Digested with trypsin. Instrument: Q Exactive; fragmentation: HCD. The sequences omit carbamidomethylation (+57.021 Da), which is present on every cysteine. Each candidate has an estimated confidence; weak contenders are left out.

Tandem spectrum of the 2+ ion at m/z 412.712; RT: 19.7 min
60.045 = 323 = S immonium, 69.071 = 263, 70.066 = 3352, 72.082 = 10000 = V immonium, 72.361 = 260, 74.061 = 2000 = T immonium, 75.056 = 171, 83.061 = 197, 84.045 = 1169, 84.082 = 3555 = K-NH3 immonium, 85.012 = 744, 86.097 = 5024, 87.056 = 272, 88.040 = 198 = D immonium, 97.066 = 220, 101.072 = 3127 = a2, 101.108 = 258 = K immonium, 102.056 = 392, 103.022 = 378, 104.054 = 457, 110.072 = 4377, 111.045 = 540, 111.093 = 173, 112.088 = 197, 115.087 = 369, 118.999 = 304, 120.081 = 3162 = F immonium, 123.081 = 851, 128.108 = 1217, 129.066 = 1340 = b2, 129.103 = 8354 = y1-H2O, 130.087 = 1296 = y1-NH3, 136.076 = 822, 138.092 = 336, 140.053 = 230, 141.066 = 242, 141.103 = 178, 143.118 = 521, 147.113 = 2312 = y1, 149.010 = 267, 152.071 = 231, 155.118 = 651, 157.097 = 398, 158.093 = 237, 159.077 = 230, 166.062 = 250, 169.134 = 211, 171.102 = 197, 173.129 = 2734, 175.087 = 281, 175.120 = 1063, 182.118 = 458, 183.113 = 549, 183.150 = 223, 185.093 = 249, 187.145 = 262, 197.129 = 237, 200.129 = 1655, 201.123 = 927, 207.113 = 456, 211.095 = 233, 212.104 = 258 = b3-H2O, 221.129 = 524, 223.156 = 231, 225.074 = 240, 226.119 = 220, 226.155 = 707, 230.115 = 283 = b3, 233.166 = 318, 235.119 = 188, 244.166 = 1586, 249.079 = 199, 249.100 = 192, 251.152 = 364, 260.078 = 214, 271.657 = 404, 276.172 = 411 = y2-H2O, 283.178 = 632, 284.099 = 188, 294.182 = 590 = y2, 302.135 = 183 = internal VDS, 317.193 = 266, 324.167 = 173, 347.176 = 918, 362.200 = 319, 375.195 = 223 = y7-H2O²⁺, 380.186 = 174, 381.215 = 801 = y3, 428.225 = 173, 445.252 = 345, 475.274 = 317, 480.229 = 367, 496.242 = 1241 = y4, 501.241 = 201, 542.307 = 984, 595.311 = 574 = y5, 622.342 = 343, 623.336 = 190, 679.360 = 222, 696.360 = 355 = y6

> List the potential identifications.
* GATVDSFK (confidence 99%)

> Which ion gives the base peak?
That's V immonium at m/z 72.082, in other words the immonium ion of valine.

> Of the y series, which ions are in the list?
y1, y2, y3, y4, y5 and y6.

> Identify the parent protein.
Hemerythrin-like domain-containing protein (KsCSTR_33310, Q1Q4G9, Kuenenia stuttgartiensis), residues 2 to 9.

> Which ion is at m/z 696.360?
m/z 696.360 represents y6, namely the last 6 residues (TVDSFK), charge 1+.